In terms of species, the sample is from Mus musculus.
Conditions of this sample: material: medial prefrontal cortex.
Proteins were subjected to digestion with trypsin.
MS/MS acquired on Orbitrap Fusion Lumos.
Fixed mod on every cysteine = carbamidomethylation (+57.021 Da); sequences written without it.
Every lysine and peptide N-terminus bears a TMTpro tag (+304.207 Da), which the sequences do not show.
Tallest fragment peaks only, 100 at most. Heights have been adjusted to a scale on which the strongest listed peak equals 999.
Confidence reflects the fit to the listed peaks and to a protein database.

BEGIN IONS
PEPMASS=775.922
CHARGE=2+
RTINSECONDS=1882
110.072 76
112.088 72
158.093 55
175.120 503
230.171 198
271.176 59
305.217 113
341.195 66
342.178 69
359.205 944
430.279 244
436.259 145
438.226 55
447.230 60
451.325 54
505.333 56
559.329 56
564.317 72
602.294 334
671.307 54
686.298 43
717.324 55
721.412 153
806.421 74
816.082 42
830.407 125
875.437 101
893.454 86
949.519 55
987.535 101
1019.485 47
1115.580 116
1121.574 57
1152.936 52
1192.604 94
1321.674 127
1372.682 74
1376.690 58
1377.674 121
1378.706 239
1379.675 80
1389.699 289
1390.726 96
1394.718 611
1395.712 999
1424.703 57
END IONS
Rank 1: MQNQSVEAALR
Posterior probability: 99%
Runners-up: none
Modified residues: only the fixed ones; Monoisotopic mass: 1549.8207 Da; Bonds covered: 8 of 10; Source protein: NF-kappa-B essential modulator (Ikbkg, O88522); Protein's organism: Mus musculus; Order not shown by the fragments: N3-Q4, A9-L10
Fragment ions:
- 112.088: Imm-R-17
- 158.093: y1-17
- 175.120: y1
- 271.176: y2-17
- 305.217: tag ion
- 430.279: y4
- 436.259: b1
- 559.329: y5
- 564.317: b2
- 806.421: b4
- 875.437: b5-18
- 893.454: b5
- 987.535: y9
- 1115.580: y10
- 1121.574: b7
- 1192.604: b8